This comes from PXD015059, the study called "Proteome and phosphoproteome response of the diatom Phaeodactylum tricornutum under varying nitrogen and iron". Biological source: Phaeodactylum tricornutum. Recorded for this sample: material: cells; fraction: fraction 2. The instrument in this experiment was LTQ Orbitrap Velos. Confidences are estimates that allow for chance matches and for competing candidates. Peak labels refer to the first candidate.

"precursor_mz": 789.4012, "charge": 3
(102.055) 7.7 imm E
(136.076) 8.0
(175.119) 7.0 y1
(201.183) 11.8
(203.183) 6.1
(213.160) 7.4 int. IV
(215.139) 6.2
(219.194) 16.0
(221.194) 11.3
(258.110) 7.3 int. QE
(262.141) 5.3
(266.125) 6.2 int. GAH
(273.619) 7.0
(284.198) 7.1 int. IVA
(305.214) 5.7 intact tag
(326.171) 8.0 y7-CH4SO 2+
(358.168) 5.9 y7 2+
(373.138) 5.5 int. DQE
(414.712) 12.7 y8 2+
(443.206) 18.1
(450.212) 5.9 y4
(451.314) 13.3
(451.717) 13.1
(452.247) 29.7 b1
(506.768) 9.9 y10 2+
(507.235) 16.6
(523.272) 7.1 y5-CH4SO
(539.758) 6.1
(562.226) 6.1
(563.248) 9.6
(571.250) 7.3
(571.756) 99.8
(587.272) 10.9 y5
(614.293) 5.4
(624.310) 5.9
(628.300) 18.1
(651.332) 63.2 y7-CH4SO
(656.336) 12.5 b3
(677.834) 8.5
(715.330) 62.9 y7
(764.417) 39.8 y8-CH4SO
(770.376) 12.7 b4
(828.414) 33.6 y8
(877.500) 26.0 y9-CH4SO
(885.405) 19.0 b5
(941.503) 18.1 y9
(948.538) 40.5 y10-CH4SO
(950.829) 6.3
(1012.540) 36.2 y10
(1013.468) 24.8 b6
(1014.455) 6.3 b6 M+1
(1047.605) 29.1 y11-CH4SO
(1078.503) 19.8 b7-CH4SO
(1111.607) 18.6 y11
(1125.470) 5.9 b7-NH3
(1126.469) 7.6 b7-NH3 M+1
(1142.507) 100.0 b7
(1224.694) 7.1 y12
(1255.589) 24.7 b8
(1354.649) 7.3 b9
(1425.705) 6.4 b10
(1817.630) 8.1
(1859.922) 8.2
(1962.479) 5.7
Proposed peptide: [iTRAQ8plex]-M[Oxidation]GFNDQEIVALLGAHAM[Oxidation]GR
Probability: 0.99
Mods: an iTRAQ 8-plex tag on the N-terminus, oxidation on M1 and oxidation on M17 | Elemental formula: C94[13C]7H164N29[15N]O31S2 | Theoretical neutral mass: 2365.1825 Da | Precursor mass error: -0.3 ppm | Matched intensity: 70%